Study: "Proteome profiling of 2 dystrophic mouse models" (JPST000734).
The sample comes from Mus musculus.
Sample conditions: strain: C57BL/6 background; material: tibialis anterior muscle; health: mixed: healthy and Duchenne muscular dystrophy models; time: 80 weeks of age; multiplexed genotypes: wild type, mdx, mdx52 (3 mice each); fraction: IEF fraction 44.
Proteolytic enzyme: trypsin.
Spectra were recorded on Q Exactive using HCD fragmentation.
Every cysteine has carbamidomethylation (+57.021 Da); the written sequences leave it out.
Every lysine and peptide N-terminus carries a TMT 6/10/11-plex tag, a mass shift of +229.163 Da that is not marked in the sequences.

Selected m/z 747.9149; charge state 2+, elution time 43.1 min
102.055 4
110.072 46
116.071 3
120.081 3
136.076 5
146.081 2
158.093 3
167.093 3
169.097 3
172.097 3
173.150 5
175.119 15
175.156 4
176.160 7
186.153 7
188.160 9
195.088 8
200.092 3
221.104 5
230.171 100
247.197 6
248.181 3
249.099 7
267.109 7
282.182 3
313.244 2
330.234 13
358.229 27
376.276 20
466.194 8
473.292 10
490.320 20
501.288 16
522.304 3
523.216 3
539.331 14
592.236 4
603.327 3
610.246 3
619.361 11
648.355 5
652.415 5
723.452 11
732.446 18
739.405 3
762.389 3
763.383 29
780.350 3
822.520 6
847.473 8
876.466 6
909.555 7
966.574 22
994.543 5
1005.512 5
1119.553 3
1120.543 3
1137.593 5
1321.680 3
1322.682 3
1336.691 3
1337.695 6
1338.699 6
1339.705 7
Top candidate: QE(me)FDLENK [0.90]
Modified residues: methylation on E2; Theoretical neutral mass: 1493.8132 Da; Matched intensity: 52%; Backbone bonds with an ion: 7 of 7; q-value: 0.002; From protein: Phosphoglucomutase-like protein 5 (Pgm5, Q8BZF8); Species: Mus musculus; Measured neutral mass: 1493.815 Da; Residues the ladder does not order: none
Peak assignments: 376.276 [y_1]; 490.320 [y_2]; 619.361 [y_3]; 732.446 [y_4]; 847.473 [y_5]; 994.543 [y_6]; 1137.593 [y_7]; 358.229 [b_1]; 501.288 [b_2]; 648.355 [b_3]; 763.383 [b_4]; 876.466 [b_5]; 1005.512 [b_6]; 1119.553 [b_7]; 330.234 [a_1]; 473.292 [a_2]; 739.405 [p-NH3++]; 102.055 [immonium E]; 120.081 [immonium F]; 230.171 [tag ion]